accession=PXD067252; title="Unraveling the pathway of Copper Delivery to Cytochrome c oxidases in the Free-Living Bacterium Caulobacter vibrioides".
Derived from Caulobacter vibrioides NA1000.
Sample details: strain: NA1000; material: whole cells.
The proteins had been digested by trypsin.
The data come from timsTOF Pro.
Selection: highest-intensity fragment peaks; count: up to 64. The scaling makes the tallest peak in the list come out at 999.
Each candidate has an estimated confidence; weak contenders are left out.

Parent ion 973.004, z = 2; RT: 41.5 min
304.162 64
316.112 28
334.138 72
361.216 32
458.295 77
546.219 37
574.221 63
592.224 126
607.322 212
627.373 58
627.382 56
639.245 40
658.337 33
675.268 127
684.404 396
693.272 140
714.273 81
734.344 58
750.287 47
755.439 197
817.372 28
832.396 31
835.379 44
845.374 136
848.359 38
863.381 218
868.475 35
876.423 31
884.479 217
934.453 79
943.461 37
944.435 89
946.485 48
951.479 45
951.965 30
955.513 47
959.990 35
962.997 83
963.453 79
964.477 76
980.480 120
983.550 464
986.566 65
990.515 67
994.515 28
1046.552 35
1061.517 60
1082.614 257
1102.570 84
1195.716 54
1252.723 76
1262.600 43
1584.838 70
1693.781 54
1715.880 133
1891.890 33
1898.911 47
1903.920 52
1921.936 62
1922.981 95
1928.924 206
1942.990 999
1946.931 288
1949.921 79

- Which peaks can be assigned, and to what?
  y2 (304.162); GEE internal (316.112); b3 (334.138); b5-18 (574.221); b5 (592.224); y5 (627.382); b6-18 (675.268); y6 (684.404); b6 (693.272); b7 (750.287); y7 (755.439); a8 (835.379); b8-18 (845.374); b8 (863.381); y8 (884.479); b9-18 (944.435); prec-17^2+ (964.477); y9 (983.550); b10 (1061.517); y10 (1082.614); y11 (1195.716); y12 (1252.723)

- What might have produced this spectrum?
  EFGEETGLVVEAGPLIER
ID confidence: firm